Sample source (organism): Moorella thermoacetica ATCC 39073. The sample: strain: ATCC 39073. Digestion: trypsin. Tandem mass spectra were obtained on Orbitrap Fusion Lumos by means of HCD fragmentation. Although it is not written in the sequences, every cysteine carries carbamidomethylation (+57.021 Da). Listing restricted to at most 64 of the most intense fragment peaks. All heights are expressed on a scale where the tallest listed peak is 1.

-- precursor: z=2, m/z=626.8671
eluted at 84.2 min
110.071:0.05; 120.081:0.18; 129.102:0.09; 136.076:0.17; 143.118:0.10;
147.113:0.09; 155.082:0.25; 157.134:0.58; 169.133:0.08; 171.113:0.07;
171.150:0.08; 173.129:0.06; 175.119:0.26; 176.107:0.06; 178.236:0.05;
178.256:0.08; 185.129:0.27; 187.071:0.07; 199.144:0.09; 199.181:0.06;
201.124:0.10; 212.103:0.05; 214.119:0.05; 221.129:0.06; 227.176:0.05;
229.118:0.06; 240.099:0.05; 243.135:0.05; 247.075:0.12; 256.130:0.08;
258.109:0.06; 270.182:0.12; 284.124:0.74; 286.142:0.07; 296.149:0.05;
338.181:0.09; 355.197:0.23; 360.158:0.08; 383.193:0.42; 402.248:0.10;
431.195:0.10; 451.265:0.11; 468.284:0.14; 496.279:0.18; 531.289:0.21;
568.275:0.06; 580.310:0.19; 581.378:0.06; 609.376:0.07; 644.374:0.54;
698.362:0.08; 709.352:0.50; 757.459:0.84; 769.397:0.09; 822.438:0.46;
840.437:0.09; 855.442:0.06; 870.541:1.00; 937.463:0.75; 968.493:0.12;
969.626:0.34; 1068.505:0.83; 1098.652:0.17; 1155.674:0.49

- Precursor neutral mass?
  1251.720 Da, from (m/z − 1.00728) × 2.

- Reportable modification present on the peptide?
  None.

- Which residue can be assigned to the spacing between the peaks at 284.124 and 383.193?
  For a gap of 99.069, the match is valine (V), with residue mass 99.068.

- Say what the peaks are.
  y1 +R (175.119), y3 +NL (402.248), y4 +E (531.289), y5 +L (644.374), y6 +L (757.459), y7 +L (870.541), y9 +EV (1098.652), y10 +G (1155.674), b2 +PG (155.082), b3 +E (284.124), b4 +V (383.193), b5 +L (496.279), a3 (256.130), a4 (355.197), a5 (468.284), internal-GE (187.071), internal-LL-CO (199.181), internal-EV-CO (201.124), internal-LL (227.176), internal-EV (229.118), internal-LE (243.135), internal-GEV (286.142)

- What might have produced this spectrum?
  PGEVLLLENLR
Estimated probability: 99%
Runners-up: none

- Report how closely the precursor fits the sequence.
  The m/z should be 626.8666 in theory, so the error is +0.8 ppm.

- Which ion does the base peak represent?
  m/z 870.541: y7, the last 7 residues (LLLENLR), charge 1+.